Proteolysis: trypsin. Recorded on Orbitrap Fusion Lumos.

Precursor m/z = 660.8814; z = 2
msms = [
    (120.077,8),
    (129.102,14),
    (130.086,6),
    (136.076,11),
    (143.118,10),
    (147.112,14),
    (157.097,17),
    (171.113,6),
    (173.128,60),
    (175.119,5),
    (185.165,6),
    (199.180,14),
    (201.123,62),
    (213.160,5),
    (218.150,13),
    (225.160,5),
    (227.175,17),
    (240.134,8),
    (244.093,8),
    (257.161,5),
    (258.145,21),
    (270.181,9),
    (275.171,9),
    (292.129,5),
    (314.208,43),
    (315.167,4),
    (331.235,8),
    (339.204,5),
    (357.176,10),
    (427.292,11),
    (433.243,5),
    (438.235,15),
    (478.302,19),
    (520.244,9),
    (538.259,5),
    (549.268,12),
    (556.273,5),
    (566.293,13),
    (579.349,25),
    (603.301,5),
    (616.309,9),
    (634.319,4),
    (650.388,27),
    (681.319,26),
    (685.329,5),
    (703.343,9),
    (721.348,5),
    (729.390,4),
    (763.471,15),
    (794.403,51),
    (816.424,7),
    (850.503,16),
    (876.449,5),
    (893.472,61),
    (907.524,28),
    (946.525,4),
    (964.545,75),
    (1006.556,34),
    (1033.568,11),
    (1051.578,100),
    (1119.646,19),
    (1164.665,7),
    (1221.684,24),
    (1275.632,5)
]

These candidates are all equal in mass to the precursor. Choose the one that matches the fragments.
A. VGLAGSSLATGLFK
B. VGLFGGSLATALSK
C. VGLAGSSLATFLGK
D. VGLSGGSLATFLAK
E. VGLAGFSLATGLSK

Answer: D, VGLSGGSLATFLAK. Tally of matched b and y ions: 6 for A, 6 for B, 6 for C, 15 for D and 6 for E.

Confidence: almost certain, 99%
Fragment annotation:
y1	147.112
y2	218.150
y3	331.235
y4	478.302
y5	579.349
y6	650.388
y7	763.471
y8	850.503
y9	907.524
y10	964.545
y11	1051.578
y12	1164.665
y13	1221.684
b2	157.097
b3	270.181
y1-NH3	130.086
y2-NH3	201.123
y3-NH3	314.208
y11-H2O	1033.568
b4-H2O	339.204
a2	129.102
GL-CO internal	143.118
GL internal	171.113
GLS-H2O internal	240.134
GLS internal	258.145
GLSG internal	315.167
LATF internal	433.243
Apparently also in the isolation window: SILLVLDQYQK, 2+, precursor 660.38. Ions: y2 275.171, b4 427.292, y3 438.235, y4 566.293, y5 681.319, y6 794.403, y7 893.472, y8 1006.556, y9 1119.646